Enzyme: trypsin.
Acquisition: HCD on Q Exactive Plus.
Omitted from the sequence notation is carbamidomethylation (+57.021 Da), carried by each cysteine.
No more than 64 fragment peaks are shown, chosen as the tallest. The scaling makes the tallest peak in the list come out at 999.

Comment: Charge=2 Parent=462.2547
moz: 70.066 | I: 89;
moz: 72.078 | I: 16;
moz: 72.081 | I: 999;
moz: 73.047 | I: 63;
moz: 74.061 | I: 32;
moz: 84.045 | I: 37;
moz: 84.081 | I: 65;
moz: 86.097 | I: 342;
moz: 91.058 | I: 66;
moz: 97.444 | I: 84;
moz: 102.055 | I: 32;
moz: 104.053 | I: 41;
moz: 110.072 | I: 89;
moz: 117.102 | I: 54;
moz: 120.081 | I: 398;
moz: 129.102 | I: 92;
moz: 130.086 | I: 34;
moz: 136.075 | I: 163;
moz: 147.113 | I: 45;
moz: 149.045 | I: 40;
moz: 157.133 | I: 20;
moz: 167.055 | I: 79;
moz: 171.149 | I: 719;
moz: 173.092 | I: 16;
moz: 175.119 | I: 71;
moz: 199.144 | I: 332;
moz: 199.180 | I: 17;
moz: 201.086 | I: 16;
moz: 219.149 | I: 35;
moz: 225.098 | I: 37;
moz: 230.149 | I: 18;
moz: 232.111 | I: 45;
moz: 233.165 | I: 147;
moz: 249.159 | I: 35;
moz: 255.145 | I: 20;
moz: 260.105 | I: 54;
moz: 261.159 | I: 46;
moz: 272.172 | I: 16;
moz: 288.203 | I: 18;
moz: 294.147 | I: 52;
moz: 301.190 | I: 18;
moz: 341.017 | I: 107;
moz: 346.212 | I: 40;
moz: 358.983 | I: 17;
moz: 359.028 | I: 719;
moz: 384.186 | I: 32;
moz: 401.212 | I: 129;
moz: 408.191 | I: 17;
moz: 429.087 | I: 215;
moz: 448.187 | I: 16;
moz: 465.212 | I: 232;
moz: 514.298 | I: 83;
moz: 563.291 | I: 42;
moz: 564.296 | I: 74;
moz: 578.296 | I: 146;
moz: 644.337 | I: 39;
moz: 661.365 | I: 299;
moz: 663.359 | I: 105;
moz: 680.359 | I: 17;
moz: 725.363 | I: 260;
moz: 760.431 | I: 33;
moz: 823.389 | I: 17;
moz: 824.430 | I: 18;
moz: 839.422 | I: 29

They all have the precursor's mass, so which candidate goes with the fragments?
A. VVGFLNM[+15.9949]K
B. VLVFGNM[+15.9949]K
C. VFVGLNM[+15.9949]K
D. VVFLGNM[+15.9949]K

VVFLGNM[+15.9949]K, choice D.

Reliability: secure
Fragment ions:
mz,ion
72.081,imm. V
84.081,imm. K-NH3
86.097,imm. L/I
104.053,imm. M
120.081,imm. F
129.102,y1-H2O
130.086,y1-NH3
147.113,y1
171.149,a2
199.144,b2
230.149,y2-CH4SO
233.165,int FL-CO
261.159,int FL
294.147,y2
346.212,b3
401.212,y4-CH4SO
408.191,y3
448.187,y4-NH3
465.212,y4
514.298,y5-CH4SO
578.296,y5
661.365,y6-CH4SO
725.363,y6
760.431,y7-CH4SO
824.430,y7